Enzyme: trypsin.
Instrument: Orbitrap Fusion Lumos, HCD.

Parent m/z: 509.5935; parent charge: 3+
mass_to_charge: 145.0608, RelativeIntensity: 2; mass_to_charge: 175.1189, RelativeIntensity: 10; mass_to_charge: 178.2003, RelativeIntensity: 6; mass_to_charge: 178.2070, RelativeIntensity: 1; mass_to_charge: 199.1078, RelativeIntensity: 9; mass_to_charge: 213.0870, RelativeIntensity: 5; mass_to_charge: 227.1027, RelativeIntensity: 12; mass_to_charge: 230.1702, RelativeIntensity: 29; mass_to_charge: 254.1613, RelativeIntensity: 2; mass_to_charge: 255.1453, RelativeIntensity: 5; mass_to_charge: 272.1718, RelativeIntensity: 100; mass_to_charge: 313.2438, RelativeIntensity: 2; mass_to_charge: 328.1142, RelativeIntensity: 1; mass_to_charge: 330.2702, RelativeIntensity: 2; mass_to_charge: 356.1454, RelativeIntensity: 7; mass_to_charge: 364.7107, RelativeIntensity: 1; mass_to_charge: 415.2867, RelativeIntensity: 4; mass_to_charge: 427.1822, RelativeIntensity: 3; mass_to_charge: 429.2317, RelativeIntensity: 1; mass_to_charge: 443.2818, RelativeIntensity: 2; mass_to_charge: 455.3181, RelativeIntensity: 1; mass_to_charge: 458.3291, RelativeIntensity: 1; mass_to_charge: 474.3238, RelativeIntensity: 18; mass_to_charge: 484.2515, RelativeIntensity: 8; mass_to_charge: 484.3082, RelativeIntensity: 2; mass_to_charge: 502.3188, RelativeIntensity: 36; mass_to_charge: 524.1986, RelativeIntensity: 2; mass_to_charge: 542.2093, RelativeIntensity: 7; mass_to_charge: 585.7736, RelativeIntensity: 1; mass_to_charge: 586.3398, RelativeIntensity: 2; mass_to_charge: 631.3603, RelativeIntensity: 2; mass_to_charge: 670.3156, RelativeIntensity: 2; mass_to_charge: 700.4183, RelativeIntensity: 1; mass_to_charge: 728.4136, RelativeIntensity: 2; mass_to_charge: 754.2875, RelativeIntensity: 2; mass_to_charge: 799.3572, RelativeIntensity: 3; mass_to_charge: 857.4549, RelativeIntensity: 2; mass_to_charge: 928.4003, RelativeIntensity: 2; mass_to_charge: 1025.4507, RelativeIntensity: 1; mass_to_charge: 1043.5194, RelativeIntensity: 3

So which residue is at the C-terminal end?
Arginine, R.

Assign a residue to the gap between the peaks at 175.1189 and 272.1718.
The step is 97.0529; proline (P) has residue mass 97.0528 and matches it.

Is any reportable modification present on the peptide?
Yes, the peptide is modified: a TMT 6/10/11-plex tag on K3.

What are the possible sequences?
SGK(+229.16)PEEADPDPR
Probability correct: 99%
Alternatives: none close

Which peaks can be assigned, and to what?
- 272.1718: y2
- 502.3188: b3
- 230.1702: cleaved tag
- 474.3238: a3
- 227.1027: int(PE)
- 175.1189: y1
- 199.1078: int(PE-CO)
- 484.2515: y4
- 542.2093: int(PEEAD)
- 356.1454: int(PEE)
- 213.0870: int(DP)
- 255.1453: y2-NH3
- 415.2867: int(GK(+229.16))
- 799.3572: y7
- 1043.5194: b8
- 427.1822: int(PEEA)
- 145.0608: b2
- 857.4549: b6
- 928.4003: y8
- 728.4136: b5
- 484.3082: b3-H2O
- 254.1613: y2-H2O
- 670.3156: y6
- 700.4183: a5
- 455.3181: int(K(+229.16)P)
- 364.7107: b5++
- 429.2317: b6++
- 328.1142: int(DPD)
- 1025.4507: y9

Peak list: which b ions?
b2, b3, b5, b6 and b8.

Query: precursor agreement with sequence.
The computed m/z is 509.5931; the error is therefore +0.7 ppm.

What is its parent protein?
Replication termination factor 2 (Rtf2, Q99K95), residues 226 to 237.

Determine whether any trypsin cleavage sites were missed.
None were missed.